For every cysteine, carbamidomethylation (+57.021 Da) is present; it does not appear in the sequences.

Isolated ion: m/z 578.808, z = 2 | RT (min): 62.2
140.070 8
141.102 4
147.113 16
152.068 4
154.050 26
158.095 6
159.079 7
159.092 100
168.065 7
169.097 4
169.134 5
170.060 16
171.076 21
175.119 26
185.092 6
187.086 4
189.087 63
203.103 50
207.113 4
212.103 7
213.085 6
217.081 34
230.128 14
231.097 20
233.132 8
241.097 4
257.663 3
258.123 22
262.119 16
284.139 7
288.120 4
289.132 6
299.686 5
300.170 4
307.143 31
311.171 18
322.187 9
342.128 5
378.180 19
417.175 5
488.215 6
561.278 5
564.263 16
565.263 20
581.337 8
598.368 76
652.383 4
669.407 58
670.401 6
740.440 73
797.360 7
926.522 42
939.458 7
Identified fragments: 175.119 y(1) +R, 598.368 y(5), 299.686 y(5)++, 669.407 y(6) +A, 740.440 y(7) +A, 926.522 y(8) +W, 231.097 b(2) +TE, 417.175 b(3) +W, 488.215 b(4) +A, 158.095 y(1)-NH3, 581.337 y(5)-NH3, 652.383 y(6)-NH3, 213.085 b(2)-H2O, 203.103 a(2), 141.102 internal AP-CO, 169.097 internal AP, 212.103 internal PN, 230.128 internal WA-CO, 258.123 internal WA, 311.171 internal PNV, 159.092 imm. W
Rank 1: TEWAAPNVLR
Assignment confidence: near certain, 99%
Other possibilities: -
Modified residues: none | Monoisotopic mass: 1155.6037 Da | Cleavages seen: 5 of 9 | Source protein: Methanethiol oxidase (SELENBP1, Q13228) | Position in protein: 202-211 | Organism: Homo sapiens | Measured neutral mass: 1155.601 Da | Cleavage: one end was not made by the enzyme

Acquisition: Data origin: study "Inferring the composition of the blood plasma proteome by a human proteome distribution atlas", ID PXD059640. The sample comes from Homo sapiens. The protein sample was treated with trypsin for digestion. Which instrument and fragmentation? Q Exactive and HCD.